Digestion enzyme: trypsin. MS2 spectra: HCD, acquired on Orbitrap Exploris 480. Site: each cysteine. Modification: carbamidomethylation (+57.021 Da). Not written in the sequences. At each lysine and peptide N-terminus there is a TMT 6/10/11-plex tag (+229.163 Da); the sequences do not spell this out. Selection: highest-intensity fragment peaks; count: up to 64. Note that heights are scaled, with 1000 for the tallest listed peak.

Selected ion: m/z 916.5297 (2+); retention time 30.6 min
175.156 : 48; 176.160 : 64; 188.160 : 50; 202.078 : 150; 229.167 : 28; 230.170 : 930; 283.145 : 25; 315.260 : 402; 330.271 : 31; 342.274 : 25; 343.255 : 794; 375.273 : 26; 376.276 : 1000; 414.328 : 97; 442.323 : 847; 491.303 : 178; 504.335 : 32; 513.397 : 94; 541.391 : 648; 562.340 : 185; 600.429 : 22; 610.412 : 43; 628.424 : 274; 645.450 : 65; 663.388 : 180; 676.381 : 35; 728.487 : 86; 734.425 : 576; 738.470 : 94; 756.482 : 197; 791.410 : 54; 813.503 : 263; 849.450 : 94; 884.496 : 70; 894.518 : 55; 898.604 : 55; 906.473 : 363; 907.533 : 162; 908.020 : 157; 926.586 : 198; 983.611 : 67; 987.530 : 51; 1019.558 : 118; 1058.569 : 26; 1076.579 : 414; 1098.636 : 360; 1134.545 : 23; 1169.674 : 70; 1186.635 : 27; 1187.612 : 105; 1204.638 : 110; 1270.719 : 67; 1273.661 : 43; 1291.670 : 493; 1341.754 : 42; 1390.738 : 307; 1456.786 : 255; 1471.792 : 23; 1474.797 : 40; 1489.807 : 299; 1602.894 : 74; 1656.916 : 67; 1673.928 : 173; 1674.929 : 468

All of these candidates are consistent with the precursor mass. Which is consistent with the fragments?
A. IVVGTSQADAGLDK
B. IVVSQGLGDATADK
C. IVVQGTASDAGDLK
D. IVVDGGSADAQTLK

The peptide is IVVSQGLGDATADK (B). Matched b and y ions: 10 for A, 26 for B, 8 for C and 8 for D.

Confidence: 99%
Ions assigned: 376.276: y1; 491.303: y2; 562.340: y3; 663.388: y4; 734.425: y5; 849.450: y6; 906.473: y7; 1019.558: y8; 1076.579: y9; 1204.638: y10; 1291.670: y11; 1390.738: y12; 1489.807: y13; 343.255: b1; 442.323: b2; 541.391: b3; 628.424: b4; 756.482: b5; 813.503: b6; 926.586: b7; 983.611: b8; 1098.636: b9; 1169.674: b10; 1270.719: b11; 1341.754: b12; 1456.786: b13; 1058.569: y9-H2O; 1186.635: y10-H2O; 1187.612: y10-NH3; 1273.661: y11-H2O; 1471.792: y13-H2O; 610.412: b4-H2O; 738.470: b5-H2O; 315.260: a1; 414.328: a2; 513.397: a3; 600.429: a4; 728.487: a5; 907.533: precursor-H2O^2+; 908.020: precursor-NH3^2+; 230.170: tag ion